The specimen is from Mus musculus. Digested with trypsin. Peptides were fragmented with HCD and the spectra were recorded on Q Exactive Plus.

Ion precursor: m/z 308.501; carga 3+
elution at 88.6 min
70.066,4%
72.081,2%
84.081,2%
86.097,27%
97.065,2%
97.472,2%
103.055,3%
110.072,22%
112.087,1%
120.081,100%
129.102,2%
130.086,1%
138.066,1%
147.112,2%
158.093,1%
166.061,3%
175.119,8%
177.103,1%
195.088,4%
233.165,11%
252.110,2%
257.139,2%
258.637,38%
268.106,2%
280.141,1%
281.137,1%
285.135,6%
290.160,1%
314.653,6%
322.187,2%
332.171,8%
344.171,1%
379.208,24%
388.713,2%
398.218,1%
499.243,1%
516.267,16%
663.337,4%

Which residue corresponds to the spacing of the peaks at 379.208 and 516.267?
The match is histidine (H): gap 137.059, residue mass 137.059.

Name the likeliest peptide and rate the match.
FLFHGFR
Estimated confidence: very high

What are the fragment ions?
[(175.119, "y1"), (322.187, "y2"), (379.208, "y3"), (516.267, "y4"), (258.637, "y4²⁺"), (663.337, "y5"), (332.171, "y5²⁺"), (388.713, "y6²⁺"), (158.093, "y1-NH3"), (499.243, "y4-NH3"), (233.165, "a2"), (195.088, "HG internal"), (257.139, "FH-CO internal"), (285.135, "FH internal"), (398.218, "LFH internal"), (86.097, "imm. L/I"), (110.072, "imm. H"), (112.087, "imm. R-NH3"), (120.081, "imm. F")]

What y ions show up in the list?
y1, y2, y3, y4, y5 and y6.

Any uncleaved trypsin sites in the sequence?
None present.

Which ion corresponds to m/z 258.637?
Identity of m/z 258.637: y4²⁺ - the last 4 residues (HGFR), charge 2+.

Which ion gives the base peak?
The identity of the m/z 120.081 peak is imm. F: the immonium ion of phenylalanine.